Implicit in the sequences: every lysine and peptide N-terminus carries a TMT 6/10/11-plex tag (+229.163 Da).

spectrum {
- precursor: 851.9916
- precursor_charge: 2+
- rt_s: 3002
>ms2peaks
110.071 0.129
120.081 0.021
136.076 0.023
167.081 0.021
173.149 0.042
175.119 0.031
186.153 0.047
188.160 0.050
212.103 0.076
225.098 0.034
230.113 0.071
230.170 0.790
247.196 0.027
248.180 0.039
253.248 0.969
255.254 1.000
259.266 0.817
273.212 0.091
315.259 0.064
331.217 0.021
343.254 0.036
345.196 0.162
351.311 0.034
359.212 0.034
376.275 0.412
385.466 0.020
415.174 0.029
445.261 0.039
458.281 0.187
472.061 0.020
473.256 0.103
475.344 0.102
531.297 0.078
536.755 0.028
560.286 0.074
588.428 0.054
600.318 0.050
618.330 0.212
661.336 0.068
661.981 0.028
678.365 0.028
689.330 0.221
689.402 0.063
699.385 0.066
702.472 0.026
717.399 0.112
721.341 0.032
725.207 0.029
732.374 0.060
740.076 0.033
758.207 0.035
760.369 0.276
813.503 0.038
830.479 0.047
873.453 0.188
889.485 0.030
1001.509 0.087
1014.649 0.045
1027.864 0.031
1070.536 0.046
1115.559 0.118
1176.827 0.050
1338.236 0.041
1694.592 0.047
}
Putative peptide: DQSEAIQNIVK, confident
PTMs: only the fixed ones
Formula: C68[13C]8H129N17[15N]2O24
Calculated mass: 1701.9667 Da
Mass error: +1.1 ppm
Measured neutral mass: 1701.969 Da
Stretches of unproven order: none
Matched peaks: [(230.170, "whole tag"), (376.275, "y1"), (760.369, "b5"), (689.330, "b4"), (873.453, "b6"), (345.196, "b1"), (1115.559, "b8"), (473.256, "b2"), (475.344, "y2"), (1001.509, "b7"), (560.286, "b3"), (661.336, "a4"), (732.374, "a5"), (588.428, "y3"), (1014.649, "y7"), (445.261, "a2"), (813.503, "y5-NH3"), (702.472, "y4")]

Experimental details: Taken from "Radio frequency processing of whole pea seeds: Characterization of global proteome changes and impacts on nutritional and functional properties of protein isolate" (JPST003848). Sample: Lathyrus oleraceus subsp. oleraceus. Experimental condition: material: seed protein isolate. Cleaved with trypsin. Instrument = Q Exactive.